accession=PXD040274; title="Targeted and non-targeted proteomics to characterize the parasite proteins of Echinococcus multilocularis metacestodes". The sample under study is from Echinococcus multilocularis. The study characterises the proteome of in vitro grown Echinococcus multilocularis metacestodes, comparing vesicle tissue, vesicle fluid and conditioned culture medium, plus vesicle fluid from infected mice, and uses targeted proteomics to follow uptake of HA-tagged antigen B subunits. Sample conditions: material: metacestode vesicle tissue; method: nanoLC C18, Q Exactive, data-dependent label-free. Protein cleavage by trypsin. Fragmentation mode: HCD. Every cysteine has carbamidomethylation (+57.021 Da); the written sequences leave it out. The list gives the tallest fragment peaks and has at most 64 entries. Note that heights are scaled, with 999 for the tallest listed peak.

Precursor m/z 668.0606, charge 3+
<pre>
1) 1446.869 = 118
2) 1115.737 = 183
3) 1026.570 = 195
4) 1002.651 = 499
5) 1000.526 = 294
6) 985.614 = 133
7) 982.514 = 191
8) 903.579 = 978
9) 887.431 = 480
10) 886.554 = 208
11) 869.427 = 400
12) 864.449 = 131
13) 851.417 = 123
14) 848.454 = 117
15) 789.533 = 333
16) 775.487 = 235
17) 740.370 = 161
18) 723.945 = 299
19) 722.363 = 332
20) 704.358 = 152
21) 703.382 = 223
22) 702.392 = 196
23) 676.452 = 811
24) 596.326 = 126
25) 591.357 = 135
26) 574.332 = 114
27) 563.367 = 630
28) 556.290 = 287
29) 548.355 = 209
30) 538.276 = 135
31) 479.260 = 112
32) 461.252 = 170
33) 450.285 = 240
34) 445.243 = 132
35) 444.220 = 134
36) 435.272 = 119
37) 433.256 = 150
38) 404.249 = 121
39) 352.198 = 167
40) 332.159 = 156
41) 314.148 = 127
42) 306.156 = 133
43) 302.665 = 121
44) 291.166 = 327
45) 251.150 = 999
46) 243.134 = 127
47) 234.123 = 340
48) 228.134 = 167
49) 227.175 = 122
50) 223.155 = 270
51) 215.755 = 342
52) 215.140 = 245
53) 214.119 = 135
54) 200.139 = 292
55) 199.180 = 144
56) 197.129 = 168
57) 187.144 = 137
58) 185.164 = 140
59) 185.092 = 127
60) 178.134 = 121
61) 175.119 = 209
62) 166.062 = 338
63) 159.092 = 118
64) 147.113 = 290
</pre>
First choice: LHTGFPSFLVNLLIFRK
Probability: 99%
Modifications: none
Molecular formula: C98H152N24O21
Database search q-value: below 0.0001
From protein: long-chain-fatty-acid--CoA ligase (EmuJ_000376500, A0A068XW80)
Assigned peaks: y1 = 147.113, internal PS = 185.092, internal LL-CO = 199.180, internal NL-CO = 200.139, internal VN = 214.119, a2 = 223.155, internal LL = 227.175, internal NL = 228.134, b2 = 251.150, internal FPS-H2O = 314.148, internal FPS = 332.159, b3 = 352.198, y3-NH3 = 433.256, b8²⁺ = 444.220, internal PSFL = 445.243, y3 = 450.285, b5-H2O = 538.276, b5 = 556.290, y4 = 563.367, y5 = 676.452, b7-H2O = 722.363, y12²⁺ = 723.945, b7 = 740.370, y6 = 789.533, b8-H2O = 869.427, y7-NH3 = 886.554, b8 = 887.431, y7 = 903.579, b9-H2O = 982.514, y8-NH3 = 985.614, b9 = 1000.526, y8 = 1002.651, y9 = 1115.737, y12 = 1446.869